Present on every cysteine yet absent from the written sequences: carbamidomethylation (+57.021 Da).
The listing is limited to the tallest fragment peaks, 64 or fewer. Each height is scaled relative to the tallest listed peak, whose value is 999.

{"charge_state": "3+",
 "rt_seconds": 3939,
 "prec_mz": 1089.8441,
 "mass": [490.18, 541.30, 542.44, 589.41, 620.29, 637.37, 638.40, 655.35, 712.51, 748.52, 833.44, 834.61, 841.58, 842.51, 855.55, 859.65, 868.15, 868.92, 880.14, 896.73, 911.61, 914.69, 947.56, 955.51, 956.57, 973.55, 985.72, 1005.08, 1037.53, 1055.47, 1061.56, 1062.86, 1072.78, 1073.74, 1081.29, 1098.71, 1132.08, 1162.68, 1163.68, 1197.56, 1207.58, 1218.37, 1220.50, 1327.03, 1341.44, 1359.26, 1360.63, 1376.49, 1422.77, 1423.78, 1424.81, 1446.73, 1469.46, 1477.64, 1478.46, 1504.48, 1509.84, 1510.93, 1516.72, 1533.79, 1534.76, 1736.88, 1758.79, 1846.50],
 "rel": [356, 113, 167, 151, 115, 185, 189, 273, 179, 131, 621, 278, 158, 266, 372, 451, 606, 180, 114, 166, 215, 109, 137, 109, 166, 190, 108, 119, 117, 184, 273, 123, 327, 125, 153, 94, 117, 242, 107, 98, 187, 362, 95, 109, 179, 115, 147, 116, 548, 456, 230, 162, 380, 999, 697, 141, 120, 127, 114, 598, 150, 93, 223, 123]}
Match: WQPTWRPEDYSSPQSPYTNNPFVLDSR
Estimated probability: 99%
Other candidates: none found
Molecular formula: C148H207N39O46 | Calculated mass: 3266.5057 Da | Bonds covered: 13 of 26 | Protein: Uncharacterized protein (L860_06420, A0A9X5LT80) | Position in protein: 20-46 | Order not fixed by the main ion series: W1-Q2, P3-R6, P7-E8, D9-S11, P13-Q14, P16-Y17, P21-F22, L24-R27
Assignments: 490.18 [y4+] | 541.30 [b8++] | 589.41 [y5+] | 833.44 [y7+] | 834.61 [y7+ M+1] | 855.55 [b6+] | 868.15 [y15++] | 880.14 [b14++] | 911.61 [y16++] | 914.69 [b15-H2O++] | 947.56 [y8+] | 1061.56 [y9+] | 1162.68 [y10+] | 1163.68 [y10+ M+1] | 1218.37 [b20++] | 1422.77 [y12+] | 1423.78 [y12+ M+1] | 1446.73 [b11+] | 1477.64 [y25++] | 1509.84 [y13+] | 1510.93 [y13+ M+1] | 1516.72 [b12-NH3+] | 1533.79 [b12+] | 1534.76 [b12+ M+1] | 1758.79 [b14+]

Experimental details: The biological material was derived from Cutibacterium granulosum DSM 20700. Protein cleavage by trypsin. Fragment spectra were generated by CID and measured on Orbitrap Fusion Lumos. Fragment m/z values are accurate only to about 0.5.